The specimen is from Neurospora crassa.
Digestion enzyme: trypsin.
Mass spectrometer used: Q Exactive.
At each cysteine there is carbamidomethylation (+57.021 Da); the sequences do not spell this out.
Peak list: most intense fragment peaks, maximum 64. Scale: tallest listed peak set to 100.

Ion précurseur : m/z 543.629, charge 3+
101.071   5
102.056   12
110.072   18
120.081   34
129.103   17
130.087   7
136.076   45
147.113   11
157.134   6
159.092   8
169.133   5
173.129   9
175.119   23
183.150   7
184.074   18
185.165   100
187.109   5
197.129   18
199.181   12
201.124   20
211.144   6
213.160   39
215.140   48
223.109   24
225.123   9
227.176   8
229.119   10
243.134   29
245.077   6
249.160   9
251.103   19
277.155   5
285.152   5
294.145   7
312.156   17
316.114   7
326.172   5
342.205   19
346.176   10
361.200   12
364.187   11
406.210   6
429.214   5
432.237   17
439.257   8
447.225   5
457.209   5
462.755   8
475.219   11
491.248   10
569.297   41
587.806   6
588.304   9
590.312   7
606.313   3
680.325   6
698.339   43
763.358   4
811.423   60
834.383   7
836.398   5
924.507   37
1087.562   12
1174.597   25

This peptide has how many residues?
Residue count: 13.

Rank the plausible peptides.
* VLELSYLLEHAWR - 99%

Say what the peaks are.
* 175.12 = y1
* 361.20 = y2
* 432.24 = y3
* 569.30 = y4
* 285.15 = y4²⁺
* 698.34 = y5
* 811.42 = y6
* 406.21 = y6²⁺
* 924.51 = y7
* 462.76 = y7²⁺
* 1087.56 = y8
* 1174.60 = y9
* 587.81 = y9²⁺
* 213.16 = b2
* 342.21 = b3
* 680.33 = y5-H2O
* 185.17 = a2
* 173.13 = LS-CO internal
* 199.18 = LL-CO internal
* 201.12 = LS internal
* 215.14 = LE-CO internal
* 223.11 = SY-CO internal
* 225.12 = LE-H2O internal
* 227.18 = LL internal
* 243.13 = LE internal
* 249.16 = YL-CO internal
* 251.10 = SY internal
* 277.16 = YL internal
* 346.18 = LSY-H2O internal
* 364.19 = LSY internal
* 102.06 = imm. E
* 110.07 = imm. H
* 136.08 = imm. Y
* 159.09 = imm. W

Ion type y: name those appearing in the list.
y1, y2, y3, y4, y5, y6, y7, y8 and y9.

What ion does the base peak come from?
Peak m/z 185.165 -> a2: the first 2 residues (VL), charge 1+, minus CO.

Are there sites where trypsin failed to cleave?
No, none.